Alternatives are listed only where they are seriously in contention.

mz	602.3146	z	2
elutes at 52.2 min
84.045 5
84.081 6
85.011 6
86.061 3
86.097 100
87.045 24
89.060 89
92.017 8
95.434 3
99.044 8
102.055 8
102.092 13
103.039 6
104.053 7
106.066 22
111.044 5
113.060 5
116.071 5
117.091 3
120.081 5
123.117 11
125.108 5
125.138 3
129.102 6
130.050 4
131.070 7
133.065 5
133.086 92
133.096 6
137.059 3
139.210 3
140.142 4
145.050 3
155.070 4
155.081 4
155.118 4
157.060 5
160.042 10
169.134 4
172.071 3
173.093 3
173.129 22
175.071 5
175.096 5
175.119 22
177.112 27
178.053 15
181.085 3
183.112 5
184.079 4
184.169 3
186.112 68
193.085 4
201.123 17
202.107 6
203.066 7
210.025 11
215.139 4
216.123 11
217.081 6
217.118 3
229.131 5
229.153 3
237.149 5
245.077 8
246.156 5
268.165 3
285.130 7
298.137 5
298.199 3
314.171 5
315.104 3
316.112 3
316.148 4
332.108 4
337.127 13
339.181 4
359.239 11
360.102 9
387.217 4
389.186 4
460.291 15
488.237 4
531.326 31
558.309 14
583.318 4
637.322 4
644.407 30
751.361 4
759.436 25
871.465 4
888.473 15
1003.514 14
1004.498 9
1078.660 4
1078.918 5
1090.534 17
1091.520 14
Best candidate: LSDEDLATLAR
Assignment confidence: 99%
Competing matches: nothing close
Formula: C50H86N14O20
Theoretical neutral mass: 1202.6143 Da
Error: +0.3 ppm
Explained intensity: 34%
Backbone bonds with an ion: 10 of 10
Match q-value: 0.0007
Source protein: Transcriptional regulator, MarR family (MSMEI_6726, I7GBY6)
Location: 127-137
Stretches of unproven order: none
Assignments:
- immonium E-H2O, 84.045
- immonium L/I, 86.097
- immonium E, 102.055
- a2, 173.129
- y1, 175.119
- b2-H2O, 183.112
- b2, 201.123
- y2-NH3, 229.131
- y2, 246.156
- b3-H2O, 298.137
- b3, 316.148
- int(SDE), 332.108
- y3, 359.239
- int(DED), 360.102
- y4, 460.291
- y5, 531.326
- y6, 644.407
- y7, 759.436
- y8, 888.473
- y9, 1003.514
- y10, 1090.534

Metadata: organism=Mycolicibacterium smegmatis MC2 155. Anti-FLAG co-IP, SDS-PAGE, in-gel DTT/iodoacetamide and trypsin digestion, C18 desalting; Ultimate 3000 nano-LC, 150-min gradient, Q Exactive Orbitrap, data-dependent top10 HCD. Peptides were produced with trypsin as the protease. The instrument was Q Exactive.